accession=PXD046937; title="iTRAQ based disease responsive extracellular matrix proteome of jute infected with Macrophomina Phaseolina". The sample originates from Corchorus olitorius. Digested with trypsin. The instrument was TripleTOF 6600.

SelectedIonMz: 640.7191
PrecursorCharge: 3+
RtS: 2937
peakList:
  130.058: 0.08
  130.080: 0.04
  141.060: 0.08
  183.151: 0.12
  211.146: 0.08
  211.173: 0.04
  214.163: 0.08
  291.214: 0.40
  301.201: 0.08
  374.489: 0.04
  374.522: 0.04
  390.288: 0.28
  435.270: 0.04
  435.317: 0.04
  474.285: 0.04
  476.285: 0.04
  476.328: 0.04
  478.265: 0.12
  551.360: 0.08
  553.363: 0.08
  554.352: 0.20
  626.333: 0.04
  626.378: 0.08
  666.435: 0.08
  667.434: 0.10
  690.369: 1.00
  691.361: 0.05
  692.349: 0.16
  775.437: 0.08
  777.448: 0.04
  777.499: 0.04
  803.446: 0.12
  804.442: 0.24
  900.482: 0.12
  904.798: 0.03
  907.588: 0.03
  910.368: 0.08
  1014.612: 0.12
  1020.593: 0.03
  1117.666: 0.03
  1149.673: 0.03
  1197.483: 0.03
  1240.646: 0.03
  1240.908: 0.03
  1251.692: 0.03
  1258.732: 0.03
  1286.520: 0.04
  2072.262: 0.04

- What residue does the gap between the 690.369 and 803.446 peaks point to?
  The distance between the peaks is 113.077, which fits the residue mass of leucine or isoleucine (L/I), 113.084.

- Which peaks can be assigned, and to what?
  - 183.151: int. IP-CO
- 211.146: int. IP
- 291.214: y1
- 390.288: y2
- 666.435: y4
- 690.369: b5
- 777.448: y5-NH3
- 803.446: b6
- 900.482: b7
- 907.588: y6

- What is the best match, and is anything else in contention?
    [+144.1021]-IYGPDIPLLQLYVK[+144.1021], near certain, 99%